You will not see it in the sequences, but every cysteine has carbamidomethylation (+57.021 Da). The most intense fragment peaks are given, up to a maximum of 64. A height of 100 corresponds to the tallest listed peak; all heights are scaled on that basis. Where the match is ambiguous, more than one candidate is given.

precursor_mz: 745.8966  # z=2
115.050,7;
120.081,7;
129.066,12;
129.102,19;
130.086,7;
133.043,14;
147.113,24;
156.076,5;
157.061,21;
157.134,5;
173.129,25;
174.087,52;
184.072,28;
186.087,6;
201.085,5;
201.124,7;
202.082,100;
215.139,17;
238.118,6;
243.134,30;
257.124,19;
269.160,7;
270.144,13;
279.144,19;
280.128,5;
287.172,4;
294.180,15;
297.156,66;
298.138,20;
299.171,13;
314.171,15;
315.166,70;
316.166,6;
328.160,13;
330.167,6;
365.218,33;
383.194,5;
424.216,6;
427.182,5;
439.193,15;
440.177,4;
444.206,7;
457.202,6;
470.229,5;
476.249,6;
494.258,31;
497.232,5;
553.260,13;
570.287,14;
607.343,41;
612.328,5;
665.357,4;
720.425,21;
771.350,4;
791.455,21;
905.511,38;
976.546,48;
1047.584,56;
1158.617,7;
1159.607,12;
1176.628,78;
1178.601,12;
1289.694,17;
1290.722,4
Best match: NSIEAANAIIEAFK (prob. 99%)
Modified residues: none; Elemental formula: C66H107N17O22; Precursor error: +0.7 ppm; Backbone bonds with an ion: 12 of 13; Protein match: Glutamate--tRNA ligase 1 (gltX1, P96551); Position in protein: 50-63; Precursor neutral mass: 1489.779 Da
Marked peaks: 120.081 = imm(F), 129.102 = y1-H2O, 130.086 = y1-NH3, 147.113 = y1, 173.129 = internal-SI-CO, 174.087 = a2, 184.072 = b2-H2O, 186.087 = internal-AN, 201.085 = internal-EA, 201.124 = internal-SI, 202.082 = b2, 215.139 = internal-IE-CO, 243.134 = internal-IE, 257.124 = internal-AAN, 287.172 = a3, 294.180 = y2, 297.156 = b3-H2O, 298.138 = b3-NH3, 299.171 = internal-NAI, 314.171 = internal-IEA, 315.166 = b3, 328.160 = internal-AANA, 330.167 = internal-SIE, 365.218 = y3, 427.182 = b4-NH3, 444.206 = b4, 476.249 = y4-H2O, 494.258 = y4, 497.232 = b5-H2O, 607.343 = y5, 720.425 = y6, 771.350 = b8, 791.455 = y7, 905.511 = y8, 976.546 = y9, 1047.584 = y10, 1158.617 = y11-H2O, 1159.607 = y11-NH3, 1176.628 = y11, 1289.694 = y12

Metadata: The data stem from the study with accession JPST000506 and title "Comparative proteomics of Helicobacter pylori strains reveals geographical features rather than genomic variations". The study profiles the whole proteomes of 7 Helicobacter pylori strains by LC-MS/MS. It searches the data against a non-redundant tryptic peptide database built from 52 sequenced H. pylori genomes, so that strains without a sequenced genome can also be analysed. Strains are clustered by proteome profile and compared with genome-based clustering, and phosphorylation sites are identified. Sample details: organism: Helicobacter pylori. Digestion: trypsin.